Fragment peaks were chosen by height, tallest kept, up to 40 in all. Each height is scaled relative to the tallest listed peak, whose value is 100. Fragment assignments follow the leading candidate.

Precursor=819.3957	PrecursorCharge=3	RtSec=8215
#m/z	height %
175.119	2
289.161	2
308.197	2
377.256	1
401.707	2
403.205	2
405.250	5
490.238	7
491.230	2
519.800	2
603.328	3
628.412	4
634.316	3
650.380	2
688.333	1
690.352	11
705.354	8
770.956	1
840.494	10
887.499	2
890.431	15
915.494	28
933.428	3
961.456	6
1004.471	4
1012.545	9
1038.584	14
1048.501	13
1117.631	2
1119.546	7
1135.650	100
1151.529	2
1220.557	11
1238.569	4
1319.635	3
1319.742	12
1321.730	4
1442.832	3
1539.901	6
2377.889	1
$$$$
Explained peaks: y1 +R (175.119), y2 +N (289.161), y3 +N (403.205), y4 +S (490.238), y5 +L (603.328), y6 +S (690.352), y8 +AE (890.431), y9 +A (961.456), y10 +S (1048.501), y11 +A (1119.546), b8 (933.428), b9 +A (1004.471), b10 +F (1151.529), b11 +S (1238.569), b11-H2O (1220.557), b12-H2O (1319.635)
Match: KSWDSLSEAFSVASAAESLSNNR
P(correct): 99%
PTMs: none
Explained intensity: 30%
Cleavages seen: 14 of 22
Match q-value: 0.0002
Protein match: Dolichyl-diphosphooligosaccharide--protein glycosyltransferase subunit 2 (LOC113054979, A0A6P6KZ39)
Order taken from the database: K1-E8, A16-E17
Looks chimeric with: APLPPDNPLPPPLPPTPDQVIIR [z=3] - y5 (628.412), b7 (705.354), y7 (840.494), b9 (915.494), b10 (1012.545), y10 (1135.650), b13 (1319.742), y13 (1442.832)

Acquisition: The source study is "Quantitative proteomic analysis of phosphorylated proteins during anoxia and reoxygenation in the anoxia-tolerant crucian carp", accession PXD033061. Sample: Carassius carassius. Conditions of this sample: material: brain; extract: phosphopeptides (TiO2 enrichment). The sample was digested using trypsin. Note that the instrument was Q Exactive.